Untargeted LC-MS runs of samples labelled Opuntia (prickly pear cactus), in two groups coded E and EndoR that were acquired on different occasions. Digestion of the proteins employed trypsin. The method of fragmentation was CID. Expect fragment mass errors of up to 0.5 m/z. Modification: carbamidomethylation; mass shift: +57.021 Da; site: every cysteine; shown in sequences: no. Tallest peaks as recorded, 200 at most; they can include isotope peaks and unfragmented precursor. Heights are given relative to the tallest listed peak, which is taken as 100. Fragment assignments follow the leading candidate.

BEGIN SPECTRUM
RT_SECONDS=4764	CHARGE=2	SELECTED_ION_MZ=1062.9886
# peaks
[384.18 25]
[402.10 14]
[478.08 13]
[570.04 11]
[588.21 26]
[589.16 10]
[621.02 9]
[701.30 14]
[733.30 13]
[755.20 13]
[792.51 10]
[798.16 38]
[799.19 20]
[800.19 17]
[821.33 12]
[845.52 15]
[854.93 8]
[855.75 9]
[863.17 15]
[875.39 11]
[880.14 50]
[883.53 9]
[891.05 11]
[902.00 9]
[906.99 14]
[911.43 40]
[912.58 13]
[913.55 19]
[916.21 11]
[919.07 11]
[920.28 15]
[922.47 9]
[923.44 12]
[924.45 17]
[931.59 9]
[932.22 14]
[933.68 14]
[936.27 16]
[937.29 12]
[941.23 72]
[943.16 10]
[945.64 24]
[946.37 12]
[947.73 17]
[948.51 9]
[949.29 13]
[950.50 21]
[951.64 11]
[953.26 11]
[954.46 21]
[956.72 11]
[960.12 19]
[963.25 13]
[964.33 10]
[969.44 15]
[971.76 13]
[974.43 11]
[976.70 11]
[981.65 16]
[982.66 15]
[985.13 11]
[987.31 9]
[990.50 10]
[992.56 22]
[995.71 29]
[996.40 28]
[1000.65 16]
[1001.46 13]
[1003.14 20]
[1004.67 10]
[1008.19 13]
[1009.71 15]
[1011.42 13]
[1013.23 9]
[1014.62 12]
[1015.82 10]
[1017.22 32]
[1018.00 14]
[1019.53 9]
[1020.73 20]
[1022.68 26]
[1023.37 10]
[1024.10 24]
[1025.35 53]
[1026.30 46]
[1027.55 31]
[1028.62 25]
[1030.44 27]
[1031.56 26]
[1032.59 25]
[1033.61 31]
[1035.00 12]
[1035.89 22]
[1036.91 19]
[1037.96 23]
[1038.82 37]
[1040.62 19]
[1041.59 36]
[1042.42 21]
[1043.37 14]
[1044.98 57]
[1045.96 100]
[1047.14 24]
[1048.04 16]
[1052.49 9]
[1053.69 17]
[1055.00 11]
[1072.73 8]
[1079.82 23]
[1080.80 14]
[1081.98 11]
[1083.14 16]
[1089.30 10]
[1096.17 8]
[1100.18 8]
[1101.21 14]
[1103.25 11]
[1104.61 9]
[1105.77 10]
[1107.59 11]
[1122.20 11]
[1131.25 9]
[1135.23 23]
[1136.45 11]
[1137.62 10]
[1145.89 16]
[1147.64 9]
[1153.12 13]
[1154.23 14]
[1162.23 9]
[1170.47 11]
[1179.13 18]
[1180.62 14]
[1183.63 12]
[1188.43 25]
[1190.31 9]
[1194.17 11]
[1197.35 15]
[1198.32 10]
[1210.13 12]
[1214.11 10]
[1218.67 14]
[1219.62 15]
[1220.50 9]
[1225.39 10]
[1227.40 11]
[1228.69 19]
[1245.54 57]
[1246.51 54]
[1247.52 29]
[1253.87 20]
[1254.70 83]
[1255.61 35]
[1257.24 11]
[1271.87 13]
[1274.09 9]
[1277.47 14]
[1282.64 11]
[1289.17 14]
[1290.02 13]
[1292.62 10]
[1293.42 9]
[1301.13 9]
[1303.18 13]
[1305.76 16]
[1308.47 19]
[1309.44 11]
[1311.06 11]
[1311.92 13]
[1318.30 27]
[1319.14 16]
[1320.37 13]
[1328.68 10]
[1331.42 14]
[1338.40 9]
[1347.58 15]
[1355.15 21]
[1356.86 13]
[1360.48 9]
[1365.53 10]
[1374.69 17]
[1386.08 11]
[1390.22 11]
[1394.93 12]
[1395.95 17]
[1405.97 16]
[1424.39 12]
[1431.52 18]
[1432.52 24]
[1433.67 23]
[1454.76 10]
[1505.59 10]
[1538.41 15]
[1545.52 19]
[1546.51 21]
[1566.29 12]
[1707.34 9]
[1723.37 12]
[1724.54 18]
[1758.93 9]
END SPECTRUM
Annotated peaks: 402.10 is y4+; 588.21 is y5+; 701.30 is y6+; 911.43 is y8+; 1025.35 is y9+; 1245.54 is y11+; 941.23 is y16++; 880.14 is b7+; 1424.39 is b12+; 863.17 is b7-NH3+; 920.28 is b8-NH3+; 1197.35 is b10-NH3+; 589.16 is y5+ isotope; 912.58 is y8+ isotope; 1198.32 is b10-NH3+ isotope; 1246.51 is y11+ isotope
Likeliest peptide: DEDGYNWGYNPILWGTPK [confident]
Modified residues: none; Elemental formula: C99H133N23O30; Mass error: +1.8 ppm; Precursor neutral mass: 2123.963 Da